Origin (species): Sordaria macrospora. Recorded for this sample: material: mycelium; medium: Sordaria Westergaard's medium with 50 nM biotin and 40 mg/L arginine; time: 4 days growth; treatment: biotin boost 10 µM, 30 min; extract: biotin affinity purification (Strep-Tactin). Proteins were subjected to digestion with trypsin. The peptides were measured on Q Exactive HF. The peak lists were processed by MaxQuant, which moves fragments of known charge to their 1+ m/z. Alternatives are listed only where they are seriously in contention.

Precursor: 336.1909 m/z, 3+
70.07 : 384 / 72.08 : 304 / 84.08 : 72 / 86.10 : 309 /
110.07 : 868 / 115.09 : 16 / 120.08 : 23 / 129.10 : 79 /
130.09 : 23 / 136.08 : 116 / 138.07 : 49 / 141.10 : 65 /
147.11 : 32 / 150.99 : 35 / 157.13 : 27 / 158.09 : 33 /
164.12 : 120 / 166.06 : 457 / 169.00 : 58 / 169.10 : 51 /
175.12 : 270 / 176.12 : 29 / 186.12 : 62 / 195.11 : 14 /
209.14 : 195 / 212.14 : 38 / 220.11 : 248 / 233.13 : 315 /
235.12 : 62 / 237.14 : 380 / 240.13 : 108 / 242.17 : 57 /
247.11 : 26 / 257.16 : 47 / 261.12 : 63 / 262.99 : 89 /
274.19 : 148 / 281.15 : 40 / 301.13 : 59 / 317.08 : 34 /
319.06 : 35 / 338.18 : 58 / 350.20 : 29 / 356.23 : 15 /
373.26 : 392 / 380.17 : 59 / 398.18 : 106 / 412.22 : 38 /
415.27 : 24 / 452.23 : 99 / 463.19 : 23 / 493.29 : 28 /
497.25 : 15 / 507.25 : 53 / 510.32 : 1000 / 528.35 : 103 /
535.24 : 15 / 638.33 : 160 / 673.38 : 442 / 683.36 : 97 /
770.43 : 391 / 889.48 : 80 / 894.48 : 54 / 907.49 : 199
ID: VHPYHVVR
ID confidence: 0.99
Mods: none | Elemental formula: C47H71N15O10 | Precursor error: +0.0 ppm | Bond coverage: 7 of 7 | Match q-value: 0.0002 | Protein: Uncharacterized protein (SMACR_05514, A0A8S8ZXK1) | Measured neutral mass: 1005.551 Da | Order taken from the database: none
Explained peaks: 510.32: y4; 110.07: imm. H; 673.38: y5; 373.26: y3; 770.43: y6; 70.07: imm. P; 237.14: b2; 233.13: int. PY-CO; 72.08: imm. V; 175.12: y1; 907.49: y7; 209.14: a2; 274.19: y2; 136.08: imm. Y; 398.18: int. HPY; 261.12: int. PY; 235.12: int. HP; 301.13: int. YH; 257.16: y2-NH3; 158.09: y1-NH3; 493.29: y4-NH3; 356.23: y3-NH3; 535.24: int. HPYH; 497.25: b4